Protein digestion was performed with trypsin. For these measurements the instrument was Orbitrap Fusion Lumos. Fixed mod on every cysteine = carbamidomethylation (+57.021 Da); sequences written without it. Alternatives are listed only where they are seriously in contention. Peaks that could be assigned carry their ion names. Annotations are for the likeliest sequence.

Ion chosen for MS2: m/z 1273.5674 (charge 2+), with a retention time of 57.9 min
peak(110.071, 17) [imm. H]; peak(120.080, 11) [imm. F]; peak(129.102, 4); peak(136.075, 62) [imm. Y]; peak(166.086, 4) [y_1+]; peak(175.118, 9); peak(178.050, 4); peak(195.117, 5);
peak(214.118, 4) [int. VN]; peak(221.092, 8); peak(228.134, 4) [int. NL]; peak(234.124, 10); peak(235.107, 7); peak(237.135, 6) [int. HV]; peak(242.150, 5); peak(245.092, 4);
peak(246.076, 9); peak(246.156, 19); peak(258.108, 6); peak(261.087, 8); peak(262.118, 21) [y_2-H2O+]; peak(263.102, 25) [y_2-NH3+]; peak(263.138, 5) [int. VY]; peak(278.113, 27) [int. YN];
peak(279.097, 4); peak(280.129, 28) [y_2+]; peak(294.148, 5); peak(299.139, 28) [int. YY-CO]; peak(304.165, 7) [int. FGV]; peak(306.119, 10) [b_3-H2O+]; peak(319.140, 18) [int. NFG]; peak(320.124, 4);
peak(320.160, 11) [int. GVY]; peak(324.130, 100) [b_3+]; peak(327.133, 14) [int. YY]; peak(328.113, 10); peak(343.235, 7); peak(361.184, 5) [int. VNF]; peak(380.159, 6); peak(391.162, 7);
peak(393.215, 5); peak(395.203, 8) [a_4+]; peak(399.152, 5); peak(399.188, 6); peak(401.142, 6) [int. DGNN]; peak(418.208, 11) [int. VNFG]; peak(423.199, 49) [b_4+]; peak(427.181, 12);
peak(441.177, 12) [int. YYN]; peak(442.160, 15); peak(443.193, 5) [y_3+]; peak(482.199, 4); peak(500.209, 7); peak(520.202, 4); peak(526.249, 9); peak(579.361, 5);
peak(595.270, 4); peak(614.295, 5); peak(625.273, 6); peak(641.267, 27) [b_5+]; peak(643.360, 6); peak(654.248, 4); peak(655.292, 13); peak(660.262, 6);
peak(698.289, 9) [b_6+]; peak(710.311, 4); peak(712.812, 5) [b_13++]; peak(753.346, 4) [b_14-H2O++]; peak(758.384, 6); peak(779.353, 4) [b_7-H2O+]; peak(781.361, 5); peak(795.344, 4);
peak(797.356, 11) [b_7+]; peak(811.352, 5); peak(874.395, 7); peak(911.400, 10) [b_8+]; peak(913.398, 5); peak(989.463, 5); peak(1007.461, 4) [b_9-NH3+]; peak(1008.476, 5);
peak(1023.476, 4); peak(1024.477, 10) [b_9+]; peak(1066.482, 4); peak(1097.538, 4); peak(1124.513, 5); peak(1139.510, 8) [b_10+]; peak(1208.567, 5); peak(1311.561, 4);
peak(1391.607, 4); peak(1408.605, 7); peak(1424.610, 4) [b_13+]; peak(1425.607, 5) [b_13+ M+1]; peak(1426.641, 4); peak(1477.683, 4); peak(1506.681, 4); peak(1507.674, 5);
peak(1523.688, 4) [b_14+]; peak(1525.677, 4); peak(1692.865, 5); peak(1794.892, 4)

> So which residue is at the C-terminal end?
It is phenylalanine (F).

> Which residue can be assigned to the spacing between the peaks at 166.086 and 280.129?
Measured gap 114.043 versus residue mass 114.043: a match to asparagine (N).

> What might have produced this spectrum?
DAHVW(+31.99)GVNLDGNNVNFGVYYNF - highly likely

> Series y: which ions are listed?
y1, y2 and y3.

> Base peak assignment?
m/z 324.130 is labelled b_3+, which refers to the first 3 residues (DAH), charge 1+.

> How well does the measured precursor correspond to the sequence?
We calculate m/z 1273.5722, so the error is -3.8 ppm.

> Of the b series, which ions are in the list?
b3, b4, b5, b6, b7, b8, b9, b10, b13 and b14.